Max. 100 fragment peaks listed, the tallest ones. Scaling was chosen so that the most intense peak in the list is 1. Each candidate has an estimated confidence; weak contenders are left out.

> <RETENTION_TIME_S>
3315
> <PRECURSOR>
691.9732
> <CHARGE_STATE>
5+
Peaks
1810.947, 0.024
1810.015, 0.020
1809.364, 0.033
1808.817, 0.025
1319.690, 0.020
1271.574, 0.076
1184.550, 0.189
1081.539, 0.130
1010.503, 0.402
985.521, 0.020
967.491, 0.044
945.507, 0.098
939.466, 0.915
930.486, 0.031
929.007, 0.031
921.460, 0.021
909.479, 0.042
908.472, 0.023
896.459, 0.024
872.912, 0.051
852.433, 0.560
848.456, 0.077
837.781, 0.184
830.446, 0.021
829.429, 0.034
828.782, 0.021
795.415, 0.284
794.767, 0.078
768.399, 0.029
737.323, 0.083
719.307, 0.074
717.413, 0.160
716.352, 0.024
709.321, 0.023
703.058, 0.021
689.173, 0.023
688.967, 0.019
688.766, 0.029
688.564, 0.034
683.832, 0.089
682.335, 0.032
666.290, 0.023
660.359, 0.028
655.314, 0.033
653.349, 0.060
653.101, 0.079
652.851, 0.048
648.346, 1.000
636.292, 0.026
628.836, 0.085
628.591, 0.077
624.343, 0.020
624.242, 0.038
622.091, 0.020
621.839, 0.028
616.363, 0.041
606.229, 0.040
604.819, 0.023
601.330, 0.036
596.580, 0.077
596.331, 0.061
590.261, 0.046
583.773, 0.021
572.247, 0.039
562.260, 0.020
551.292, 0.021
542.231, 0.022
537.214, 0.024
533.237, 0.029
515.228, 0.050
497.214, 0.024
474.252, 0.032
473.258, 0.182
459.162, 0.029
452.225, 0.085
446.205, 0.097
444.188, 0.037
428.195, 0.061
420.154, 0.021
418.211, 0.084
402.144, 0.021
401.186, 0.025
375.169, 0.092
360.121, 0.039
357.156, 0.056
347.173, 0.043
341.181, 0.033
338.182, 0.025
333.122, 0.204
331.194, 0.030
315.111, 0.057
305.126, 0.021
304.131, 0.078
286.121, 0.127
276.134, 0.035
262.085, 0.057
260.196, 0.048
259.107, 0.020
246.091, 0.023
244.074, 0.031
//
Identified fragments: 260.196 [y2], 616.363 [y5], 717.413 [y6], 848.456 [y7], 945.507 [y8], 473.258 [y8++], 830.446 [y22+++], 276.134 [b2], 542.231 [b4], 655.314 [b5], 768.399 [b6], 896.459 [b7], 967.491 [b8], 794.767 [b21+++], 837.781 [b22+++], 985.521 [b26+++], 259.107 [b2-NH3], 688.564 [precursor-NH3^5], 688.766 [precursor-NH3^5 isotope], 688.967 [precursor-NH3^5 2nd isotope], 689.173 [precursor-NH3^5 3rd isotope]
Candidate: FQEHIIQAPKPVEAIKRPSPDEPMTNLELK
Reliability: 0.90
Modified residues: none
Formula: C155H251N41O46S
Calculated mass: 3454.8283 Da
Precursor error: +0.4 ppm
Share of listed intensity explained: 15%
Bonds covered: 13 of 29
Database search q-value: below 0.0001
Protein match: Cysteine and histidine-rich domain-containing protein 1 (CHORDC1, Q9UHD1)
Location: 92-121
Taxon: Homo sapiens
Residues whose order the peaks leave open: F1-Q2, E3-H4, P9-D21, L27-E28, L29-K30

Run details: The sample comes from Homo sapiens. Recorded for this sample: strain: HEK293; material: cell lysate; extract: GFP-Trap affinity pull-down. The sample was digested using trypsin. Tandem mass spectra were obtained on Q Exactive HF-X by means of HCD fragmentation.